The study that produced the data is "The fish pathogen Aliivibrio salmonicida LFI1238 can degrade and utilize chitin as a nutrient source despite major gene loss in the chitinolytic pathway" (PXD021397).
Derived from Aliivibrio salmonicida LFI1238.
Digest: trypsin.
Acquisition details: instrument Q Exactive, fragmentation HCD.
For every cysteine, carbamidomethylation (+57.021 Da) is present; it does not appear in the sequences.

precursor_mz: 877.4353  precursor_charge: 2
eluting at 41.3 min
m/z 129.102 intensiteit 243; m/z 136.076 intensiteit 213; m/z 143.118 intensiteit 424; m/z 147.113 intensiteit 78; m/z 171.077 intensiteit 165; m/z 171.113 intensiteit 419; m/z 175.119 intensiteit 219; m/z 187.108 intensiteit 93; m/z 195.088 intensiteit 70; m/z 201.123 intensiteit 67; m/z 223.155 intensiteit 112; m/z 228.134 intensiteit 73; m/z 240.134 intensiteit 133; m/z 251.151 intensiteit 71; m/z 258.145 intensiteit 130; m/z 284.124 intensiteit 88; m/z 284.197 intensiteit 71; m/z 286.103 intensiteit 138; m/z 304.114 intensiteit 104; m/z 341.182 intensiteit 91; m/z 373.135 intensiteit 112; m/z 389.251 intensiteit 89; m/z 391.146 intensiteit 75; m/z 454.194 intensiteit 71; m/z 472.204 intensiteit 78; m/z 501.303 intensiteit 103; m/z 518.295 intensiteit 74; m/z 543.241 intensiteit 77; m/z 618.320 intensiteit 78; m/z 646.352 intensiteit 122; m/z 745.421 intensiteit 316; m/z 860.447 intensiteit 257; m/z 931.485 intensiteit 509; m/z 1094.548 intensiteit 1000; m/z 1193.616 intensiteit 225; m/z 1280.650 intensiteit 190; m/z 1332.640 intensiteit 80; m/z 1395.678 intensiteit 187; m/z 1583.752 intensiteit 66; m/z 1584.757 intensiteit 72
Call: AVSTDSVYADVQELTR
Assignment confidence: 99%
Other contenders: none close
Molecular formula: C74H120N20O29
Monoisotopic mass: 1752.8530 Da
Matched intensity: 79%
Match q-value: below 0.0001
Measured neutral mass: 1752.856 Da
Stretches of unproven order: A1-V2, L14-T15
Fragment annotation: 175.119: y1, 389.251: y3, 518.295: y4, 646.352: y5, 745.421: y6, 860.447: y7, 931.485: y8, 1094.548: y9, 1193.616: y10, 1280.650: y11, 1395.678: y12, 1583.752: y14, 171.113: b2, 258.145: b3, 240.134: b3-H2O, 341.182: b4-H2O, 543.241: b6-H2O, 143.118: a2, 187.108: int. VS, 228.134: int. VQ, 286.103: int. STD-H2O, 304.114: int. STD, 391.146: int. STDS, 472.204: int. DVQE, 136.076: imm Y, 1584.757: y14 isotope